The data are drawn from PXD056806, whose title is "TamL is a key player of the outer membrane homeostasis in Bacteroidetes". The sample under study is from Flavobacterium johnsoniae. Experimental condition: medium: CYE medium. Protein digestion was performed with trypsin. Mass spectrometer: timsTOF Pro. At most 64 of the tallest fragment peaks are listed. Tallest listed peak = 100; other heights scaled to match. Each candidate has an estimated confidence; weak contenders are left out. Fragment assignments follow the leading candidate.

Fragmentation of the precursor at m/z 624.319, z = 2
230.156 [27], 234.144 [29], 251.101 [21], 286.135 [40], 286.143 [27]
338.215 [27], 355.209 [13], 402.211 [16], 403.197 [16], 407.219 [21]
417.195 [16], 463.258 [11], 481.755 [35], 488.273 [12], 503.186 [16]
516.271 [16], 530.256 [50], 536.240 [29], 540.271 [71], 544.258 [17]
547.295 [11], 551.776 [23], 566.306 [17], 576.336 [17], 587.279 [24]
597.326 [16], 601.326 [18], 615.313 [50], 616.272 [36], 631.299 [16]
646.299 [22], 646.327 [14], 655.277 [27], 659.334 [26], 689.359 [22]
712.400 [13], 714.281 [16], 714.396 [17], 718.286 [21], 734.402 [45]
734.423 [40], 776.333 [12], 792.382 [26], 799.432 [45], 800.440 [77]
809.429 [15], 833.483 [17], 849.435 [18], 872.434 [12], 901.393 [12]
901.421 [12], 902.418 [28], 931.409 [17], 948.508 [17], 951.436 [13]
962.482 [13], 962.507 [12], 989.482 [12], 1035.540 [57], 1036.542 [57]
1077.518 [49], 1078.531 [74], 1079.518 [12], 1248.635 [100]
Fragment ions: y2+ +SK = 234.144 | y6+ = 712.400 | y7+ +S = 799.432 | y8+ +Y = 962.482 | y8++ = 481.755 | y9+ +D = 1077.518 | b3+ +GID = 286.143 | b5+ +YS = 536.240 | b8+ +HLD = 901.393 | y9-H2O++ = 530.256 | b6-H2O+ = 655.277 | precursor-H2O++ = 615.313 | internal-DYSH = 503.186
Peptide: GIDYSHLDLSK
Assignment confidence: 0.99
Formula: C55H86N14O19
Calculated mass: 1246.6194 Da
Observed mass: 1246.623 Da
Order taken from the database: G1-I2, H6-D8, S10-K11